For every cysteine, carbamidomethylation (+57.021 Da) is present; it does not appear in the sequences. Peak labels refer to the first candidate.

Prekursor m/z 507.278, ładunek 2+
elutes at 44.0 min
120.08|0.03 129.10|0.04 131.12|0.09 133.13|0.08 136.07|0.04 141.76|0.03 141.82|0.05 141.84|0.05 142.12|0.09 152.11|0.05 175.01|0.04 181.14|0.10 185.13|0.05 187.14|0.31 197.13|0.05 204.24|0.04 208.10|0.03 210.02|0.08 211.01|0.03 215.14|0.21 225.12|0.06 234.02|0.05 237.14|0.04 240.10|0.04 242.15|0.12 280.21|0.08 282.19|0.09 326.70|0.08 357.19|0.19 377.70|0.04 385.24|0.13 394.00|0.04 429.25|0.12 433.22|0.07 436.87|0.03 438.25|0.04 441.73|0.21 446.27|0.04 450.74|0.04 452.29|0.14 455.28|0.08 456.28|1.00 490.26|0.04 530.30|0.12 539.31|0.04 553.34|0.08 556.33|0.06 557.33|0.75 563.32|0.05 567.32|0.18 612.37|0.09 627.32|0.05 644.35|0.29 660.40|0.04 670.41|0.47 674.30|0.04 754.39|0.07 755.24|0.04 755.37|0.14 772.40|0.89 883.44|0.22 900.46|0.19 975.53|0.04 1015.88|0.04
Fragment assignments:
  772.40 y6
  644.35 y5
  883.44 y7-NH3
  441.73 y7-H2O²⁺
  900.46 y7
  755.37 y6-NH3
  242.15 b2
  530.30 y4
  429.25 y3
  181.14 y1
  282.19 y2
  754.39 y6-H2O
  225.12 b2-NH3
  627.32 y5-NH3
  377.70 y6-H2O²⁺
  120.08 immonium F
Match: IQQNTFTR(+6.02)
Conf.: 0.99
Alternatives: nothing close
Mods: a heavy SILAC label on R8
Formula: C37[13C]6H70N14O14
Calculated monoisotopic mass: 1012.5397 Da
Share of listed intensity explained: 34%
Cleavages seen: 7 of 7
Order not shown by the fragments: none

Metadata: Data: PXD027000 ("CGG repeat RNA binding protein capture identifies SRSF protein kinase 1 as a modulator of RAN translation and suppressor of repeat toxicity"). Derived from Homo sapiens. Triplex SILAC HEK293T, PP7-tagged RNA baits captured with PCP-3xFLAG on M2 FLAG beads; on-bead DTT reduction and trypsin digestion; 50 cm PepMap C18 nano-LC, 180 min gradient; Orbitrap Fusion. Recorded for this sample: strain: HEK293T; material: cells; extract: FLAG pull-down of PP7-tagged RNA. Proteins were digested with trypsin. Precursors were fragmented using HCD; instrument: Orbitrap Fusion.